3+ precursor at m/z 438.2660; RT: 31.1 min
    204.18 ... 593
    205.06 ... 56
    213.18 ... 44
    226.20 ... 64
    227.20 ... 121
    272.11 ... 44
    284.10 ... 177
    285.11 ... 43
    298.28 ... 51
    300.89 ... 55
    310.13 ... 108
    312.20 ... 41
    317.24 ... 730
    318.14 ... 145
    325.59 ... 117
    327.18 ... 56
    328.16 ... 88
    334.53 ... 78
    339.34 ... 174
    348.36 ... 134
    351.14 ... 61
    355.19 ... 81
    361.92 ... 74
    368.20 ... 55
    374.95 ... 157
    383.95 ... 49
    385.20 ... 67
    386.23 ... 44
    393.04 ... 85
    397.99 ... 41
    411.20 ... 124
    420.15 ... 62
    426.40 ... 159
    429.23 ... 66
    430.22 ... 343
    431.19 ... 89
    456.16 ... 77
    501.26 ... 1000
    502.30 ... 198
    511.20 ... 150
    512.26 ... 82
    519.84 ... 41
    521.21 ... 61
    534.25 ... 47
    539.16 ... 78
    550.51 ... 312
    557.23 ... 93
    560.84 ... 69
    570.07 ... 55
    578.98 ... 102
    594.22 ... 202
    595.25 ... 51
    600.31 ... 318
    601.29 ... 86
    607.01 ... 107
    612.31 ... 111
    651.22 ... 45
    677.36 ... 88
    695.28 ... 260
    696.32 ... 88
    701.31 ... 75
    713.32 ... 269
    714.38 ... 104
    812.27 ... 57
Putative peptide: GVKPETTVAIIGK
Reliability: confident, 99%
Could also be: nothing close
Precursor error: -0.0 ppm
Bonds covered: 8 of 12
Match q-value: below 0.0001
Protein's organism: Bacillus subtilis
Residues whose order the peaks leave open: G1-V2, K3-E5, G12-K13
Peak labels: 501.26 is y5; 317.24 is y3; 204.18 is y2; 430.22 is y4; 600.31 is y6; 713.32 is b7; 695.28 is b7-H2O; 594.22 is b6-H2O; 502.30 is y5 13C; 511.20 is b5; 348.36 is b7-H2O^2+; 612.31 is b6; 714.38 is b7 13C; 578.98 is y11^2+; 431.19 is y4 13C; 696.32 is b7-H2O 13C; 601.29 is y6 13C; 701.31 is y7; 351.14 is y7^2+; 300.89 is y6^2+

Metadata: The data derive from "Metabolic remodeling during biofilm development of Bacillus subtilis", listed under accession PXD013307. The biological source of the sample is Bacillus subtilis subsp. subtilis NCIB 3610 = ATCC 6051 = DSM 10. Sample details: strain: NCIB 3610; material: pellicle biofilm cells; time: 32 h. Protease for the digest: trypsin. The fragments were produced by HCD. Fragment masses are of low resolution, good to about 0.5 m/z.